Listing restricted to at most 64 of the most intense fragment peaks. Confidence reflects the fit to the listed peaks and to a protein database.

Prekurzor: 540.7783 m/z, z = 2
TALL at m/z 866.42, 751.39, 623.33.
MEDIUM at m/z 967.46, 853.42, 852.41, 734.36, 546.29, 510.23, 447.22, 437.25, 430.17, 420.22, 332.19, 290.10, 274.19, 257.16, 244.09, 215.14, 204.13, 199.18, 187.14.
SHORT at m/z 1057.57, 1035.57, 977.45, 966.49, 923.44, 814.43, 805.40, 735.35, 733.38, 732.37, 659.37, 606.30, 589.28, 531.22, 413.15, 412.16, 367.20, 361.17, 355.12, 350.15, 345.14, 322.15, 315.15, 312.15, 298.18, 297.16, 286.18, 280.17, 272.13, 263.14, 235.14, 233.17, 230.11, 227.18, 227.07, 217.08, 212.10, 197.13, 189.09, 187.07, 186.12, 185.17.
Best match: LTDQWYVR
Estimated probability: 99%
Elemental formula: C50H73N13O14
Precursor mass error: +1.9 ppm
Intensity explained: 70%
Cleavages seen: 6 of 7
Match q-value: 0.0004
Cleavage: one end was not made by the enzyme
Order taken from the database: V7-R8
What each peak is:
* 751.39 = y5
* 866.42 = y6
* 623.33 = y4
* 967.46 = y7
* 734.36 = y5-NH3
* 437.25 = y3
* 187.14 = a2
* 244.09 = internal-DQ
* 215.14 = b2
* 274.19 = y2
* 420.22 = y3-NH3
* 430.17 = internal-DQW
* 257.16 = y2-NH3
* 531.22 = internal-TDQW
* 322.15 = internal-WY-CO
* 217.08 = internal-TD
* 350.15 = internal-WY
* 235.14 = internal-YV-CO
* 312.15 = b3-H2O
* 345.14 = internal-TDQ
* 197.13 = b2-H2O
* 263.14 = internal-YV
* 606.30 = y4-NH3
* 189.09 = internal-TD-CO
* 315.15 = internal-QW

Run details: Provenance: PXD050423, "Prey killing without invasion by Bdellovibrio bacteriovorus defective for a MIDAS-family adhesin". Sample details: organism: Escherichia coli prey with Bdellovibrio bacteriovorus predator; strain: B. bacteriovorus HD100 Δbd0875 on E. coli S17-1; material: empty bdelloplasts enriched by Percoll gradient; genotype: predator deletion of bd0875 (MIDAS adhesin). Cleaved with trypsin. Tandem mass spectra were obtained on Q Exactive by means of HCD fragmentation.